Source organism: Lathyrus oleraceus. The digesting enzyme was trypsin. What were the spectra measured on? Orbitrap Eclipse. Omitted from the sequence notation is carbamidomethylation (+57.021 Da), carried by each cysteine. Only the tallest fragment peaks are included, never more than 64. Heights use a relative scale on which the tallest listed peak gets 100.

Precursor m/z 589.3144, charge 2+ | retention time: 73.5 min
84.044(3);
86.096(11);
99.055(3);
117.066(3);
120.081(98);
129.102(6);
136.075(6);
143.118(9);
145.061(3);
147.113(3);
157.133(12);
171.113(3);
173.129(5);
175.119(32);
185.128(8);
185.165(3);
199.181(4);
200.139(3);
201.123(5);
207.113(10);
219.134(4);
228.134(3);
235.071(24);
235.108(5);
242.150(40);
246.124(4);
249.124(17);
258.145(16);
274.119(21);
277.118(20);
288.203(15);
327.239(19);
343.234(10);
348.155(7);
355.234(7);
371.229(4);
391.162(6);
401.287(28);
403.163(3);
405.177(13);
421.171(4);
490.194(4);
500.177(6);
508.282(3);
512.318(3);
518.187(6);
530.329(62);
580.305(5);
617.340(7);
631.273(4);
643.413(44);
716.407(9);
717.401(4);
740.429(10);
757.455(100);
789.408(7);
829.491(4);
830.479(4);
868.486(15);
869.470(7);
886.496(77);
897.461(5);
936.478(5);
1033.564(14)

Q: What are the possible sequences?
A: GSFENLELIR, 99%

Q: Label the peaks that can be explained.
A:
- y1 +R, 175.119
- y2 +I, 288.203
- y3 +L, 401.287
- y4 +E, 530.329
- y5 +L, 643.413
- y6 +N, 757.455
- y7 +E, 886.496
- y8 +F, 1033.564
- b2 +GS, 145.061
- b4 +FE, 421.171
- y4-H2O, 512.318
- y6-NH3, 740.429
- y7-H2O, 868.486
- y7-NH3, 869.470
- y8-H2O 2+, 508.282
- b3-H2O, 274.119
- b4-H2O, 403.163
- b5-NH3, 518.187
- b6-NH3, 631.273
- a2, 117.066
- precursor-H2O 2+, 580.305
- internal NL-CO, 200.139
- internal SF-CO, 207.113
- internal NL, 228.134
- internal SF, 235.108
- internal FE-CO, 249.124
- internal FE, 277.118
- internal FEN, 391.162
- immonium E-H2O, 84.044
- immonium L/I, 86.096
- immonium F, 120.081

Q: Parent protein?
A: indole-3-glycerol-phosphate synthase (KIW84_072543, A0A9D4ZXL3, Pisum sativum), residues 218 to 227 (other genes whose proteins hold it: 3).